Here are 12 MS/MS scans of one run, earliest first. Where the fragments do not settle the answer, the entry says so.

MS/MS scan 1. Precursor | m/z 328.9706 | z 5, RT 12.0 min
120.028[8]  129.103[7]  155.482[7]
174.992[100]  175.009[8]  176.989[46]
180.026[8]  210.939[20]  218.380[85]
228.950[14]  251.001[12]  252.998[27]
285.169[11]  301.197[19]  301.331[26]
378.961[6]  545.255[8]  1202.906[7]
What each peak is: nothing assigned
Putative peptide: unassigned

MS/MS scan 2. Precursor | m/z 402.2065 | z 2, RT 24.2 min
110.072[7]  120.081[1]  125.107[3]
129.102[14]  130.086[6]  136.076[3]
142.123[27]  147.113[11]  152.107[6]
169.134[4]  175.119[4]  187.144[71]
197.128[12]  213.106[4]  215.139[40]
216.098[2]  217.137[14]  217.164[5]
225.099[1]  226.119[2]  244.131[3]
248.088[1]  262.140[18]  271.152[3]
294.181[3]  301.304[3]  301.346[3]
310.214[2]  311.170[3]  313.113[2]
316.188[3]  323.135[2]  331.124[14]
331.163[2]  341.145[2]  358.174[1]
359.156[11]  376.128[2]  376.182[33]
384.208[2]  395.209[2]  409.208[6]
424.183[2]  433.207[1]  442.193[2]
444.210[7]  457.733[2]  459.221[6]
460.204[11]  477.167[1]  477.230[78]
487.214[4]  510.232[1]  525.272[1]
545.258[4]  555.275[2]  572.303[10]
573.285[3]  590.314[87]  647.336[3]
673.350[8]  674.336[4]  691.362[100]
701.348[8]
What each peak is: 147.113 -> y1 | 294.181 -> y2 | 409.208 -> y3 | 225.099 -> b2 | 395.209 -> b4 | 510.232 -> b5 | 129.102 -> y1-H2O | 130.086 -> y1-NH3 | 110.072 -> imm. H | 120.081 -> imm. F
Putative peptide: HSGIDFK (35%)

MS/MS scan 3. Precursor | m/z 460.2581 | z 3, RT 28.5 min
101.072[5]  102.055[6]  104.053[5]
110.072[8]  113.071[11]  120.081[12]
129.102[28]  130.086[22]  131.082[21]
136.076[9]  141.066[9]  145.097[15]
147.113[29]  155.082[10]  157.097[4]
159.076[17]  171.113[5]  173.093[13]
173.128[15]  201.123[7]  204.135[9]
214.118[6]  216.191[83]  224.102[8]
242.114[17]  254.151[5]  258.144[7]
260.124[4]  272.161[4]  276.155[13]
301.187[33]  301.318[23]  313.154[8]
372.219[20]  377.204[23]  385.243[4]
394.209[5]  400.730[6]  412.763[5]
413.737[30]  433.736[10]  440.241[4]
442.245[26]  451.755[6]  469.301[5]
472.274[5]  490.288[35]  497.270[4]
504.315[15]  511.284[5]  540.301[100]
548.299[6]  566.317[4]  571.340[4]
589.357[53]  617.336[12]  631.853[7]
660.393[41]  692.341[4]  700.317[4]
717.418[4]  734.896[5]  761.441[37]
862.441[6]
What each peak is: nothing assigned
Putative peptide: unidentified
Part of the spectrum fits: GTTAVLTEK/2 at m/z 460.26, with 147.113 -> y1 | 159.076 -> b2 | 260.124 -> b3 | 276.155 -> y2 | 377.204 -> y3 | 490.288 -> y4 | 589.357 -> y5 | 660.393 -> y6 | 761.441 -> y7

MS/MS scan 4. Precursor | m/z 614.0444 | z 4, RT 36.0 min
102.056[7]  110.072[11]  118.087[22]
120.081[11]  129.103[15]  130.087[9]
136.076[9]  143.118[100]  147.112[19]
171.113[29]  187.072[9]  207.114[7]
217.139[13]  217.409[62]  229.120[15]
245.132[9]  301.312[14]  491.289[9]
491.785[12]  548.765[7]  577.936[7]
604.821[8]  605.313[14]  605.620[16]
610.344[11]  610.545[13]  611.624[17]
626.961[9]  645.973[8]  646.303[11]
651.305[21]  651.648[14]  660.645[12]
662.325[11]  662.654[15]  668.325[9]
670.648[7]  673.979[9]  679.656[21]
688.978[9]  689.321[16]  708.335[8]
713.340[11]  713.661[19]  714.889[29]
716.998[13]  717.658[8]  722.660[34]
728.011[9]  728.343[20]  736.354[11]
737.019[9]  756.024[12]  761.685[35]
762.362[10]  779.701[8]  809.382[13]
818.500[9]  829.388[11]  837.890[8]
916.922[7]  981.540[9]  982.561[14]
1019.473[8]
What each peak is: 118.087 -> y1 | 728.011 -> y20 3+ | 761.685 -> y21 3+ | 171.113 -> b2 | 728.343 -> b8 | 668.325 -> b19 3+ | 736.354 -> b21 3+ | 229.120 -> y2-H2O | 143.118 -> a2 | 102.056 -> imm. E | 110.072 -> imm. H | 120.081 -> imm. F
Putative peptide: GLTGQAEARDHARETGHTNFGEV (65%)

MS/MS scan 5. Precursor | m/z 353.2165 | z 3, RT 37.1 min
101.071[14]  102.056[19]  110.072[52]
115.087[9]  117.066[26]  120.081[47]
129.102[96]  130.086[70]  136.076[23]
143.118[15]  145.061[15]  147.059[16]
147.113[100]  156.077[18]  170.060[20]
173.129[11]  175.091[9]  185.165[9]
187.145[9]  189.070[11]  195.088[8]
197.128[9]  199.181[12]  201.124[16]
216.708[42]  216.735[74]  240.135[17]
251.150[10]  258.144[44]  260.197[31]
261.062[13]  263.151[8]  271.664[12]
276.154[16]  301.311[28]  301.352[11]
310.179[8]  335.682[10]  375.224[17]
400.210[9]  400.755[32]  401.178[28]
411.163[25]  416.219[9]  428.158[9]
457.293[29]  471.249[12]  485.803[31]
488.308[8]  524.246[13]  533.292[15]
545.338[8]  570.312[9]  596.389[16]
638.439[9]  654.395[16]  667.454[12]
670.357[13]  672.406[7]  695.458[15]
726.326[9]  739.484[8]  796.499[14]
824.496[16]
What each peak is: 147.113 -> y1 | 276.154 -> y2 | 375.224 -> y3 | 400.755 -> y7 2+ | 457.293 -> y8 2+ | 485.803 -> y9 2+ | 145.061 -> b2 | 258.144 -> b3 | 129.102 -> y1-H2O | 130.086 -> y1-NH3 | 240.135 -> b3-H2O | 117.066 -> a2 | 102.056 -> imm. E
Putative peptide: SGLIRGVVEK (90%)
Bonds covered: 6 of 9
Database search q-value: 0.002

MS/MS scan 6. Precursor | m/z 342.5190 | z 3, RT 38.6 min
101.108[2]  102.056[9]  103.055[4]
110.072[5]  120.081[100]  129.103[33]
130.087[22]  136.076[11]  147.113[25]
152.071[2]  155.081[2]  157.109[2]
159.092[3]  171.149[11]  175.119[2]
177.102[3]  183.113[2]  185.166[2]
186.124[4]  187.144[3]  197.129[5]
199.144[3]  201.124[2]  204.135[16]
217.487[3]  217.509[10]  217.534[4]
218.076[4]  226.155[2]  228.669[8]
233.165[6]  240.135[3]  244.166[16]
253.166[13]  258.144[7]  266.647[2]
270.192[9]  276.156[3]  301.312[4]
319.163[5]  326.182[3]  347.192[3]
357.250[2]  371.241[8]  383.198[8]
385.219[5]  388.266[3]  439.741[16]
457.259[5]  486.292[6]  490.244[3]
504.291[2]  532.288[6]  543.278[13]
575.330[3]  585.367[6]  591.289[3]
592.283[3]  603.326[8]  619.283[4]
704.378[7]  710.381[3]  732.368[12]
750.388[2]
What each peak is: nothing assigned
Putative peptide: no peptide assigned

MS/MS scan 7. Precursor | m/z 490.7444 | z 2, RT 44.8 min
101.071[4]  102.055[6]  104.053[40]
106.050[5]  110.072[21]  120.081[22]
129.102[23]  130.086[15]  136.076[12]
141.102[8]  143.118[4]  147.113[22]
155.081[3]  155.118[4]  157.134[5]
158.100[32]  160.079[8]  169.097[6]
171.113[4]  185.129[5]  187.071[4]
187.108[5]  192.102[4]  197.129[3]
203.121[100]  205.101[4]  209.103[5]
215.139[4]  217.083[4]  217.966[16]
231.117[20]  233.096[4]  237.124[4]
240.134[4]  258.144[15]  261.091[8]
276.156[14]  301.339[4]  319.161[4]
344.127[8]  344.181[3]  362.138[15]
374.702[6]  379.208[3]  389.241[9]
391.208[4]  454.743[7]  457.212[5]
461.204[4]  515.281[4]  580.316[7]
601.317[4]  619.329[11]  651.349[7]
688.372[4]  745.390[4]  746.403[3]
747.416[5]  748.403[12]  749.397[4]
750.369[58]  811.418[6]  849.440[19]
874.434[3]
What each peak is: 147.113 -> y1 | 276.156 -> y2 | 389.241 -> y3 | 619.329 -> y5 | 750.369 -> y6 | 849.440 -> y7 | 231.117 -> b2 | 129.102 -> y1-H2O | 130.086 -> y1-NH3 | 258.144 -> y2-H2O | 601.317 -> y5-H2O | 203.121 -> a2 | 197.129 -> internal-TI-H2O | 215.139 -> internal-TI | 233.096 -> internal-ME-CO | 261.091 -> internal-ME | 344.127 -> internal-MET-H2O | 344.181 -> internal-ETI | 362.138 -> internal-MET | 461.204 -> internal-VMET | 102.055 -> imm. E | 104.053 -> imm. M
Putative peptide: MVMETIEK (95%)
Bonds covered: 6 of 7
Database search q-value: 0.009
Protein match: Splicing factor 3B subunit 1 (Sf3b1, Q99NB9)

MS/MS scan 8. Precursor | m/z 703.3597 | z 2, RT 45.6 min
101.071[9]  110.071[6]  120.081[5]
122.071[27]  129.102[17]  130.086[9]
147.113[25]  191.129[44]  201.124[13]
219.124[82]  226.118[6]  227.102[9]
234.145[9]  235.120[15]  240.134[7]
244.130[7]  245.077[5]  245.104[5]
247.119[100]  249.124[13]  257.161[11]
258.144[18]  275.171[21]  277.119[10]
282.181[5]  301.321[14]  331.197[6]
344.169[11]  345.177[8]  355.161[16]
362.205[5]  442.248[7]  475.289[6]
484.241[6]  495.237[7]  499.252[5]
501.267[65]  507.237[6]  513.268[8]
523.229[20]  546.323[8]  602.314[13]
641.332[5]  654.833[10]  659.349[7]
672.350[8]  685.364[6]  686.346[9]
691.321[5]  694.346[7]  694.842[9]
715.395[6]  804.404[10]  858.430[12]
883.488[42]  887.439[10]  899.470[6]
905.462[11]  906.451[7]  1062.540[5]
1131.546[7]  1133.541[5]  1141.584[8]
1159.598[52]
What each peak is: nothing assigned
Putative peptide: unassigned

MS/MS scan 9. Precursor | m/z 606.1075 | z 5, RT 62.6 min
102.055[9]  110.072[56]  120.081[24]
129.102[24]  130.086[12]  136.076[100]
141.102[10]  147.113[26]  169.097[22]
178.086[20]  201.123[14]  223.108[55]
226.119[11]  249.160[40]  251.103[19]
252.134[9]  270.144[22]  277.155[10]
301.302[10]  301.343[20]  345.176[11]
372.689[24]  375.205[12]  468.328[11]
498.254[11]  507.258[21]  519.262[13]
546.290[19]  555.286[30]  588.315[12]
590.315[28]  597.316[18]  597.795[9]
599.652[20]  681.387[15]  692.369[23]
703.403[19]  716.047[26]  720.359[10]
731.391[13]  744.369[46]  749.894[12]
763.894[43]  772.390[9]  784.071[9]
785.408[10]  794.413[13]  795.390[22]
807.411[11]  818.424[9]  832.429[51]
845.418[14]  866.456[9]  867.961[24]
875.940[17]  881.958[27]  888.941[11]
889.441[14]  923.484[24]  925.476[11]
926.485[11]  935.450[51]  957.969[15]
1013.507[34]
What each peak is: nothing assigned
Putative peptide: no peptide assigned

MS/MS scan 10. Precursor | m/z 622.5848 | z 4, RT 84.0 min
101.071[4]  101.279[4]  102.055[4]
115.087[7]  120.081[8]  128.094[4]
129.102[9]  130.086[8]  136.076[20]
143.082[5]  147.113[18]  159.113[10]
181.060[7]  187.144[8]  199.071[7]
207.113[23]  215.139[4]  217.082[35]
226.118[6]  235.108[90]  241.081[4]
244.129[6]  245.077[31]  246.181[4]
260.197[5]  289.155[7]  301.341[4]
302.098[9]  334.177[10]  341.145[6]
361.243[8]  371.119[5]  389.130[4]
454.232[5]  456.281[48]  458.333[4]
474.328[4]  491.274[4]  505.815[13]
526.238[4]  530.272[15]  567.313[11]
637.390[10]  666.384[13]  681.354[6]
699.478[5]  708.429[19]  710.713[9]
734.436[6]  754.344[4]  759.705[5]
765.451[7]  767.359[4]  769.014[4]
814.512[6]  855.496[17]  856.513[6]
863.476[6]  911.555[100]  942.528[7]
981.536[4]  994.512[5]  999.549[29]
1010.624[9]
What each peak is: nothing assigned
Putative peptide: no reliable match
Part of the spectrum fits: DEGSFAYLTIK/2 at m/z 622.31, with 147.113 -> y1 | 245.077 -> b2 | 260.197 -> y2 | 302.098 -> b3 | 361.243 -> y3 | 389.130 -> b4 | 474.328 -> y4 | 637.390 -> y5 | 708.429 -> y6 | 855.496 -> y7 | 942.528 -> y8 | 999.549 -> y9

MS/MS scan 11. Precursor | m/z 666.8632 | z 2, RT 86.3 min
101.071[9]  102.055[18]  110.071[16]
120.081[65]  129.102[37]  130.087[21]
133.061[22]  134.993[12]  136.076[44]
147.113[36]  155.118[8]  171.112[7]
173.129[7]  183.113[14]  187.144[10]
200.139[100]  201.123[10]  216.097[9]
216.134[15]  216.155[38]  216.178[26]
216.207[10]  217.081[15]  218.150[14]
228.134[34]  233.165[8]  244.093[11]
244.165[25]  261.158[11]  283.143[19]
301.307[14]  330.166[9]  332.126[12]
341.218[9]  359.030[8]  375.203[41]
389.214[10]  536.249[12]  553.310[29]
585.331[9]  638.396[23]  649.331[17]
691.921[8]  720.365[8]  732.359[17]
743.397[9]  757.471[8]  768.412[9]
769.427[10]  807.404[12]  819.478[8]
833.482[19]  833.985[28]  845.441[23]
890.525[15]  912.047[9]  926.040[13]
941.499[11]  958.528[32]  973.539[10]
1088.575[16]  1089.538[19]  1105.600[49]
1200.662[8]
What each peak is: 133.061 -> y1 | 732.359 -> y6 | 845.441 -> y7 | 958.528 -> y8 | 1105.600 -> y9 | 553.310 -> y9 2+ | 228.134 -> b2 | 375.203 -> b3 | 757.471 -> b6 | 1200.662 -> b10 | 244.093 -> y2-H2O | 941.499 -> y8-NH3 | 1088.575 -> y9-NH3 | 200.139 -> a2 | 102.055 -> imm. E | 120.081 -> imm. F
Putative peptide: NLFLIRVNTEN (70%)
Probably mixed in: YFDSFGDLSSASAIM[+15.9949]GNAK/3 at m/z 666.30, with 147.113 -> y1 | 218.150 -> y2 | 389.214 -> y4 | 536.249 -> y5 | 649.331 -> y6 | 720.365 -> y7 | 807.404 -> y8

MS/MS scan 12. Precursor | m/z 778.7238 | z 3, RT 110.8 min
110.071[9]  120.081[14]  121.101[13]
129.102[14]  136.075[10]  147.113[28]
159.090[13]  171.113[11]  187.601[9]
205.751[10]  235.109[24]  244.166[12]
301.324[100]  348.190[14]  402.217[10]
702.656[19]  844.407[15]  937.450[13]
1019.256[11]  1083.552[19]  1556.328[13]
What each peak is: nothing assigned
Putative peptide: none found

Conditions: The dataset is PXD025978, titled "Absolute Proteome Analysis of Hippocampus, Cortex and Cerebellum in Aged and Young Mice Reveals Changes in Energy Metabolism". Derived from Mus musculus. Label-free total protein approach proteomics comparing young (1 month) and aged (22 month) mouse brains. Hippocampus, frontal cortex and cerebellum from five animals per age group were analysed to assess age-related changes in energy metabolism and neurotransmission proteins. Proteolysis: trypsin. Run on Q Exactive HF, fragmented with HCD.